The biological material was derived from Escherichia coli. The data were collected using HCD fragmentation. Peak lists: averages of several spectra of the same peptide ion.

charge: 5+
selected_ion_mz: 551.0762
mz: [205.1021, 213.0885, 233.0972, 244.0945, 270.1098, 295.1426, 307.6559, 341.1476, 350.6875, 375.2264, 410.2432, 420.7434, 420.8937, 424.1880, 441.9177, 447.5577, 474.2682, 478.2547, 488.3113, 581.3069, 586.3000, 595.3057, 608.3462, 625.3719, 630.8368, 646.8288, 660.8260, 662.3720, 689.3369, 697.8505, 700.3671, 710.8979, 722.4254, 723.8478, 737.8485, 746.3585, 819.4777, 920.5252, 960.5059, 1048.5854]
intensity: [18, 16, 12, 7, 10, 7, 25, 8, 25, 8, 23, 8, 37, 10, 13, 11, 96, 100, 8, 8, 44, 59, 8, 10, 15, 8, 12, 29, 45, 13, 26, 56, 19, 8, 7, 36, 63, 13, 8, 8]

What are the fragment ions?
y3 +VEK = 375.2264, y4 +I = 488.3113, y5 +H = 625.3719, y6 +P = 722.4254, y7 +P = 819.4777, y7++ = 410.2432, y8 +T = 920.5252, y10 +GA = 1048.5854, y12++ +PD = 630.8368, y12+++ = 420.8937, b5++ = 307.6559, b7++ +II = 420.7434, b8++ +D = 478.2547, b10++ +FS = 595.3057, b11++ +M = 660.8260, b12++ +G = 689.3369, b13++ +N = 746.3585, y5-NH3 = 608.3462, b10-H2O++ = 586.3000, b13-NH3++ = 737.8485, internal PD = 213.0885, internal DGA = 244.0945, internal PDG = 270.1098, internal PDGA = 341.1476

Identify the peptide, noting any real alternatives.
RRGEDIIDFSMGNPDGATPPHIVEK
Match confidence: secure

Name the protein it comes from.
Glutamate-pyruvate aminotransferase AlaC (alaC, P77434), residues 33 to 57.